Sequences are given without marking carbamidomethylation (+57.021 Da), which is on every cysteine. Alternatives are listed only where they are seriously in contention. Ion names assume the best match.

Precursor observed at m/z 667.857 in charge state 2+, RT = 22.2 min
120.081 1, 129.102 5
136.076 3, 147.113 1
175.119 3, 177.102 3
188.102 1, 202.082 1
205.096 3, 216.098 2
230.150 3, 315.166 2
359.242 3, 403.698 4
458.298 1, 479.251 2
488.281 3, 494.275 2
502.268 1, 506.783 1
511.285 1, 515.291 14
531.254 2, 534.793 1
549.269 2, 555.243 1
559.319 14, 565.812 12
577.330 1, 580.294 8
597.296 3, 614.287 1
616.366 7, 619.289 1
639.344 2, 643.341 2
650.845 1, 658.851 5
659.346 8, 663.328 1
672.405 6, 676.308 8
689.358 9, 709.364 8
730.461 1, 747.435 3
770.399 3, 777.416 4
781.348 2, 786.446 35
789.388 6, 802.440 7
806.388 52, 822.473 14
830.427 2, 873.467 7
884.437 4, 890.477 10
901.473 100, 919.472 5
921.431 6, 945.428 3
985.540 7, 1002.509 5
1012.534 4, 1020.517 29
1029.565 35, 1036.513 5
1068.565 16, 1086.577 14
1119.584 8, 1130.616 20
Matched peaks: y1+ +R 175.119; y3+ +AL 359.242; y4+ +E 488.281; y5+ +A 559.319; y6+ +L 672.405; y7+ +N 786.446; y8+ +D 901.473; y9+ +K 1029.565; y9++ 515.291; y10+ +T 1130.616; y10++ 565.812; y11++ +F 639.344; b2+ +GF 205.096; b5+ +TKD 549.269; y8-NH3+ 884.437; y9-NH3+ 1012.534; b5-H2O+ 531.254; a2+ 177.102; prec-H2O++ 658.851; prec-NH3++ 659.346; internal-TK 230.150; F immonium 120.081
Match: GFTKDNLAEALR
Match probability: 99%
Modifications: none
Chemical formula: C58H95N17O19
Theoretical neutral mass: 1333.6990 Da
Explained intensity: 49%
Cleavages seen: 10 of 11
Protein: Malate dehydrogenase (PPAR00522_LOCUS17819, A0A6U0Y689)
Residues whose order the peaks leave open: A10-L11

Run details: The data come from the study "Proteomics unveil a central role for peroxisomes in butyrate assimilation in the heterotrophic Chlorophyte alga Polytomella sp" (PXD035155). Sample source (organism): Polytomella sp. SAG 198.80. Recorded for this sample: strain: SAG 198.80; material: cells; medium: HBP medium with butyrate (1 gC/L); time: exponential growth phase. Digestion enzyme: trypsin. MS used: Q Exactive HF.